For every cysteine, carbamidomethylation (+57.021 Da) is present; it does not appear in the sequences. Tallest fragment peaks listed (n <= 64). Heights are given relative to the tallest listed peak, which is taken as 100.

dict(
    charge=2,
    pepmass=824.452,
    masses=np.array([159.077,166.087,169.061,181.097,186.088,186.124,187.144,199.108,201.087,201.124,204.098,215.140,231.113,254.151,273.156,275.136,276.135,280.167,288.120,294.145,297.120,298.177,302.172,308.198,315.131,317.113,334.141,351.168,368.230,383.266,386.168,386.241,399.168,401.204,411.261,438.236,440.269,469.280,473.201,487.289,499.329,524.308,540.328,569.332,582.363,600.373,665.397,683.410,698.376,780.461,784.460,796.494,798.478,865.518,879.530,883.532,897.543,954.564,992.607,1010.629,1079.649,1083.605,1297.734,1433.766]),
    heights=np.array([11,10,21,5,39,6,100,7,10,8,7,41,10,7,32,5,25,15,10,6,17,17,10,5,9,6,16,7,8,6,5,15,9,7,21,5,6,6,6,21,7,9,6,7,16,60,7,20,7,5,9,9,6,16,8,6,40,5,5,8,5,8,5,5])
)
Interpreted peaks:
166.09,y(1)
294.15,y(2)
351.17,y(3)
1433.77,y(14)
215.14,b(2)
302.17,b(3)
487.29,b(5)
600.37,b(6)
798.48,b(8)
897.54,b(9)
1010.63,b(10)
1297.73,b(13)
276.14,y(2)-H2O
334.14,y(3)-NH3
469.28,b(5)-H2O
582.36,b(6)-H2O
780.46,b(8)-H2O
879.53,b(9)-H2O
440.27,b(9)-H2O++
1079.65,b(11)-H2O
540.33,b(11)-H2O++
187.14,a(2)
159.08,internal-SA
181.10,internal-PT-H2O
186.09,internal-GQ
186.12,internal-GK
199.11,internal-PT
201.09,internal-AE
201.12,internal-IS
273.16,internal-SGK
280.17,internal-PTV-H2O
288.12,internal-SAE
297.12,internal-EGQ-H2O
298.18,internal-PTV
315.13,internal-EGQ
386.17,internal-AEGQ
386.24,internal-ISGK
401.20,internal-ISAE
411.26,internal-IPTV
569.33,internal-PTVISA
Suggested sequence: TISGKIPTVISAEGQF
Reliability: almost certain, 99%
Calculated monoisotopic mass: 1646.8879 Da
Explained intensity: 76%
Backbone bonds with an ion: 10 of 15
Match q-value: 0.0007
Protein's organism: Caenorhabditis elegans
Residues whose order the peaks leave open: T1-I2, G4-K5, P7-T8, S11-E13

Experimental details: Organism(s): Caenorhabditis elegans. Recorded for this sample: strain: syp-4::ha(ie29); gfp::cosa-1(meIs8); genotype: HA-tagged SYP-4, GFP-tagged COSA-1; material: meiotic nuclei from germline; time: young adult (48 hours after L1); medium: peptone-enriched nematode growth medium with E. coli OP50; treatment: bait: anti-HA antibody (SYP-4::HA); extract: anti-HA immunoprecipitation, in-gel digestion. For digestion, chymotrypsin was used.